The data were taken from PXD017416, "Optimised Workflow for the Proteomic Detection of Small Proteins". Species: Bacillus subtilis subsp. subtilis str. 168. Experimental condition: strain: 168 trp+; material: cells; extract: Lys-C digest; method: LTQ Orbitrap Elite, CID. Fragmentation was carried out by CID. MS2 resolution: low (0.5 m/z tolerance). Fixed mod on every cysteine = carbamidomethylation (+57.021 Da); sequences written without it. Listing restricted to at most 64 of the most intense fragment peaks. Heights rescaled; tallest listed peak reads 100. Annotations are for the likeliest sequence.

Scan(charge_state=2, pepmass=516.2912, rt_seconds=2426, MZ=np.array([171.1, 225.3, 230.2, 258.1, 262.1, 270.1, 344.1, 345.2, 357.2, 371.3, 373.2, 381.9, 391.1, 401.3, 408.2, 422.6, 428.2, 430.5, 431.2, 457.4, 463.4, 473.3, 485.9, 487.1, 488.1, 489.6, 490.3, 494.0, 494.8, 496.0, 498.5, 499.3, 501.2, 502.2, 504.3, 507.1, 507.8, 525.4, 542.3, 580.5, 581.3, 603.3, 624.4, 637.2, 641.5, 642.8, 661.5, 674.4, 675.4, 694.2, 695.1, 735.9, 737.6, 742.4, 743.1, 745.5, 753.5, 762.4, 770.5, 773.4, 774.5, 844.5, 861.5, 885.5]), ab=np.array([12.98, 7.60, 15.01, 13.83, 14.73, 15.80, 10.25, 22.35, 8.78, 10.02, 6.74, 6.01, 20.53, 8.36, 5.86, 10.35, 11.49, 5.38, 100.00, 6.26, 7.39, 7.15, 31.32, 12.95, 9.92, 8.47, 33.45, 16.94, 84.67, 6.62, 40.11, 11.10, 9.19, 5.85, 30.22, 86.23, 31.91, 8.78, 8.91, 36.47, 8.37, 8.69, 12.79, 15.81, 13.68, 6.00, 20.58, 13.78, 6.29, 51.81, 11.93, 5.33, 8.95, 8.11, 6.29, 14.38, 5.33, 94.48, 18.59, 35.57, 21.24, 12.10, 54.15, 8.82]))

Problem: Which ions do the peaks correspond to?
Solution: 262.1 (y2); 391.1 (y3); 490.3 (y4); 661.5 (y5); 762.4 (y6); 381.9 (y6^2+); 861.5 (y7); 431.2 (y7^2+); 171.1 (b2); 270.1 (b3); 371.3 (b4); 542.3 (b5); 641.5 (b6); 770.5 (b7); 885.5 (b8); 373.2 (y3-18); 473.3 (y4-17); 844.5 (y7-17); 624.4 (b6-17); 753.5 (b7-17); 507.1 (precursor-18^2+)

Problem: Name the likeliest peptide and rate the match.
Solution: {"GIVTK[Carbamyl]VEDK": "highly likely, 90%"}

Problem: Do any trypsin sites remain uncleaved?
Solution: None.

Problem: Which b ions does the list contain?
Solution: b2, b3, b4, b5, b6, b7 and b8.